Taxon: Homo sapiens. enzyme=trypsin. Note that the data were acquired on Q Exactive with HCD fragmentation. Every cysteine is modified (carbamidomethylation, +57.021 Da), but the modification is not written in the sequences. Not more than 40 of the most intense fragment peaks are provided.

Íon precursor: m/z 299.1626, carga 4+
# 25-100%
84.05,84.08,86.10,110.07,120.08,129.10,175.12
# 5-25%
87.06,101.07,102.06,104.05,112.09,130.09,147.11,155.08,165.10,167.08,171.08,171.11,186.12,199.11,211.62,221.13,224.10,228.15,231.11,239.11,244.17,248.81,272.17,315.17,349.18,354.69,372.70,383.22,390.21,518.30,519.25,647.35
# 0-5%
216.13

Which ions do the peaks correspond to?
Imm-E-H2O	84.05
Imm-K-NH3	84.08
Imm-N	87.06
Imm-E	102.06
Imm-R-NH3	112.09
Imm-F	120.08
y1-H2O	129.10
y1-NH3	130.09
y1	147.11
b2-NH3	199.11
b2	216.13
y6^3	248.81
y5-H2O^2	315.17
y6^2	372.70
y4	518.30
y5	647.35

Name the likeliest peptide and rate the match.
SKFSPENTRK [confident]

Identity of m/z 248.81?
What appears at m/z 248.81 is y6^3, namely the last 6 residues (PENTRK), charge 3+.

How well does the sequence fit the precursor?
The computed m/z is 299.1623; the error is therefore +1.1 ppm.

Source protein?
Antithrombin-III (SERPINC1, P01008), residues 259 to 268; number of other genes with the same peptide: 1.

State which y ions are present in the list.
y1, y4, y5 and y6.